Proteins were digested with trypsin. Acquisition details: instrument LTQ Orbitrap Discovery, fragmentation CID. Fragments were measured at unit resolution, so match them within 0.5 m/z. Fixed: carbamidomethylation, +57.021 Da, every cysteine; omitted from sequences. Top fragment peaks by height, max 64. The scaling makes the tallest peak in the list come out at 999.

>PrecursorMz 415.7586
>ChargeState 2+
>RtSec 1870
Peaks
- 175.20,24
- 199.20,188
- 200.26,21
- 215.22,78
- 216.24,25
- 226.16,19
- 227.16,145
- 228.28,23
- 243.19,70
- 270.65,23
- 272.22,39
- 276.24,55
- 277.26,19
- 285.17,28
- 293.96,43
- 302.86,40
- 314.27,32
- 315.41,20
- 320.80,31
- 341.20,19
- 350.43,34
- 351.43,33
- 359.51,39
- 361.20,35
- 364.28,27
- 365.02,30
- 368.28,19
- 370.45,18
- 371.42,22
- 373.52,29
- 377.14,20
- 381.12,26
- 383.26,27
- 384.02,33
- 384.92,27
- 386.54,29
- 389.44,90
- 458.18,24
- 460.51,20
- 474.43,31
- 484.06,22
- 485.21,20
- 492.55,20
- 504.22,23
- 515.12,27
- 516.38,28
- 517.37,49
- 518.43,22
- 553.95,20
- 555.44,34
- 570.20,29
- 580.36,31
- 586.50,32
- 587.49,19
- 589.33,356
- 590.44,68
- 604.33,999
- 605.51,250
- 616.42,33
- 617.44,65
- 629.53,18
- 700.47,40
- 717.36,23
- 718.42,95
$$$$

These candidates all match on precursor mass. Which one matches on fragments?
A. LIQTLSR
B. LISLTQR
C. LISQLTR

The answer is C. Matched b and y ions: 6 for A, 8 for B and 11 for C.

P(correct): 99%
Explained peaks:
m/z 175.20: y1
m/z 199.20: a2
m/z 227.16: b2
m/z 276.24: y2
m/z 314.27: b3
m/z 389.44: y3
m/z 517.37: y4
m/z 518.43: y4 iso1
m/z 555.44: b5
m/z 604.33: y5
m/z 605.51: y5 iso1
m/z 700.47: y6-NH3